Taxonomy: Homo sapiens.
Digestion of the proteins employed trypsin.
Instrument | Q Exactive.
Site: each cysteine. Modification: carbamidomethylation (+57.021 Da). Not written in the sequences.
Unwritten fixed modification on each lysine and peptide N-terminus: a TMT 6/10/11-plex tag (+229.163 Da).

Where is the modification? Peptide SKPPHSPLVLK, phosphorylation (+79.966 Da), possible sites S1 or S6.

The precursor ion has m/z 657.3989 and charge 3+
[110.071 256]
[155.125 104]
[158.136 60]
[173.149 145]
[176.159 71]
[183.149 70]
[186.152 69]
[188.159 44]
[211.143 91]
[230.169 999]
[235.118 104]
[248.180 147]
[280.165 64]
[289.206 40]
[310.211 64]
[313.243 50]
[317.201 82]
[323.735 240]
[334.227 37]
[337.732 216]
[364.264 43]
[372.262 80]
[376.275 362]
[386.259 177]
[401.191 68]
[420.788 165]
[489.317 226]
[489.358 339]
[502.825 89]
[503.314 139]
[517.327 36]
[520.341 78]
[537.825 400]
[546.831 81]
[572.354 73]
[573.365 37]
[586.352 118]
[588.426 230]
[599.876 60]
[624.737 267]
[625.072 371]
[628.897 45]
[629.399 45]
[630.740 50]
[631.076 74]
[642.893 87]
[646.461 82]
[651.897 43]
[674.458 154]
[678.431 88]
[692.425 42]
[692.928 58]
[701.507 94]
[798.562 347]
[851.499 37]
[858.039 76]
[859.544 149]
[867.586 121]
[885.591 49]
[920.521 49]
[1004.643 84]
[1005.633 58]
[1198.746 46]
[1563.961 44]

The modification lies on S6, hence SKPPHS(ph)PLVLK. On the basis of b2++ at 337.732, b3++ at 386.259 and b2+ at 674.458, the site that fits is S6, not S1.

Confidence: 99%
What each peak is: {"imm(H)": 110.071, "int. PL-CO": 183.149, "int. PL": 211.143, "intact tag": 230.169, "int. PH": 235.118, "a1+": 289.206, "int. PLV": 310.211, "b1+": 317.201, "b2++": 337.732, "y1+": 376.275, "b3++": 386.259, "y2+": 489.358, "y7-H3PO4++": 502.825, "b5++": 503.314, "b6-H3PO4++": 537.825, "b7-H3PO4++": 586.352, "y3+": 588.426, "y9-H3PO4++": 599.876, "p-H3PO4+++": 624.737, "p-H3PO4+++ M+1": 625.072, "b8-H3PO4++": 642.893, "a2+": 646.461, "b2+": 674.458, "b9-H3PO4++": 692.425, "b9-H3PO4++ M+1": 692.928, "y4+": 701.507, "y5+": 798.562, "y6-H3PO4+": 867.586, "y7-H3PO4+": 1004.643, "y9-H3PO4+": 1198.746}